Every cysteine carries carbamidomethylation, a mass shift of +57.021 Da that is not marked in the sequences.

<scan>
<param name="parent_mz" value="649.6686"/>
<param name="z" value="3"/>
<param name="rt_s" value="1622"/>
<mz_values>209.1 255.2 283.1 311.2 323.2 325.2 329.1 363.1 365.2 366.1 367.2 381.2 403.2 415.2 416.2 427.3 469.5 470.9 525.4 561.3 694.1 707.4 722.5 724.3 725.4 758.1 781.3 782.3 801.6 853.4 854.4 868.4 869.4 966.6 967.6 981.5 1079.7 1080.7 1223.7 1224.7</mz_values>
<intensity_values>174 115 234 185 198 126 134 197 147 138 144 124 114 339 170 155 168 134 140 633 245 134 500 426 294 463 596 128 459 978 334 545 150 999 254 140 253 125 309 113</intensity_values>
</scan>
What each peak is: y3-NH3 329.1, y7^2 or b8^2 363.1, b5-NH3 367.2, y4-H2O 415.2, b9^2 427.3, y6 561.3, b14^2 694.1, b8-H2O 707.4, b15^2 722.5, y7 724.3, b16^2 758.1, y8 781.3, b17^2 801.6, b9 853.4, b9 iso1 854.4, y9 868.4, y9 iso1 869.4, b10 966.6, b10 iso1 967.6, y10 981.5, b11 1079.7, b11 iso1 1080.7, b13 1223.7, b13 iso1 1224.7
Assignment: PSAAGDILQILSGYGASGNR [0.90]
Elemental formula: C83H135N25O29 | Theoretical neutral mass: 1945.9858 Da | Precursor error: -0.9 ppm | Share of listed intensity explained: 77% | Order taken from the database: P1-Q9, G18-R20

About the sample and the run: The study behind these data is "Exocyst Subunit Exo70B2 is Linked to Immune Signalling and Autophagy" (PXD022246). This sample is of Arabidopsis thaliana origin. The peptides result from digestion with trypsin. Instrument: Q Exactive Plus, CID. Fragment tolerance: 0.5 m/z.